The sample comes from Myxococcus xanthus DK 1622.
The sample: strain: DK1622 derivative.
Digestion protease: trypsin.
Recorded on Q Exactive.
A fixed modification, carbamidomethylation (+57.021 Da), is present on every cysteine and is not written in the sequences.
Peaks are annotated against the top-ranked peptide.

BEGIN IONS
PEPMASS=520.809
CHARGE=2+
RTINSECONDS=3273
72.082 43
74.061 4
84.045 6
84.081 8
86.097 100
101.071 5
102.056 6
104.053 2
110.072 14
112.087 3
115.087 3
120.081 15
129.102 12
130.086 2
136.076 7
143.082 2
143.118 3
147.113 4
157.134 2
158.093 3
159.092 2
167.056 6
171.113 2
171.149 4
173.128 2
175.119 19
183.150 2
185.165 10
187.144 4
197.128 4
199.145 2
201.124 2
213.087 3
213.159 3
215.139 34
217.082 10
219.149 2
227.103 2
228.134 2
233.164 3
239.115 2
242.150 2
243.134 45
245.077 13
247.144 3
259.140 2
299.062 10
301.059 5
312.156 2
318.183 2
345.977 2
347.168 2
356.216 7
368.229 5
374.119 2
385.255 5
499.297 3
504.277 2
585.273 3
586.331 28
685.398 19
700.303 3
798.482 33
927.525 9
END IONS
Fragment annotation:
72.082	V immonium
84.045	E-18 immonium
86.097	L/I immonium
102.056	E immonium
112.087	R-17 immonium
158.093	y1-17
175.119	y1
185.165	internal-LV-28
213.159	internal-LV
215.139	a2
243.134	b2
356.216	b3
368.229	y3-17
385.255	y3
499.297	y4
586.331	y5
685.398	y6
798.482	y7
927.525	y8
Peptide call: IELVSNPLR
Match probability: 99%
Runners-up: none
Formula: C46H81N13O14; Calculated mass: 1039.6026 Da; Intensity explained: 66%; Cleavages seen: 7 of 8; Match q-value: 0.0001; Species: Myxococcus xanthus; Neutral mass: 1039.603 Da